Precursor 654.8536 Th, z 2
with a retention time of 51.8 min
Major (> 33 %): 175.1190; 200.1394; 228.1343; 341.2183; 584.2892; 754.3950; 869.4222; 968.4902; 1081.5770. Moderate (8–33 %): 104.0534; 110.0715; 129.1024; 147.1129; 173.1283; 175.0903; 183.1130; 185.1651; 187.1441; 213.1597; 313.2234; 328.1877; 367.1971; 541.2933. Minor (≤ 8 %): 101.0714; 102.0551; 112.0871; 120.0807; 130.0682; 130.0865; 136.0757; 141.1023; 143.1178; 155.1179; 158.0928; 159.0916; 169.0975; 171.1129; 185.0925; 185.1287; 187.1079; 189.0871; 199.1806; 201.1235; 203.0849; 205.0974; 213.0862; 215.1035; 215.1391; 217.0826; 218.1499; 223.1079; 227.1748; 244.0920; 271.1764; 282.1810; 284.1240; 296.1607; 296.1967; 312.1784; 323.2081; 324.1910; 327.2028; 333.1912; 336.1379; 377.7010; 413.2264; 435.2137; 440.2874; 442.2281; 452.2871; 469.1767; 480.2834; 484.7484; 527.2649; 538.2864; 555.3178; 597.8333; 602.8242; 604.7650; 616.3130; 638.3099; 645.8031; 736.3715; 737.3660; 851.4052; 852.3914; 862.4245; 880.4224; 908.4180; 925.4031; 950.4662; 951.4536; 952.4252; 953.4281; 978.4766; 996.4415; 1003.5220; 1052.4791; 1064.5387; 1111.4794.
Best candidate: not identified

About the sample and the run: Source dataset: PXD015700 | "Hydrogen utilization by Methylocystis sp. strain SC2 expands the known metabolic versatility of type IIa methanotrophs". The sample originates from Methylocystis hydrogenophila. Sample details: strain: SC2; material: cells. Cleaved with trypsin. MS instrument: Q Exactive.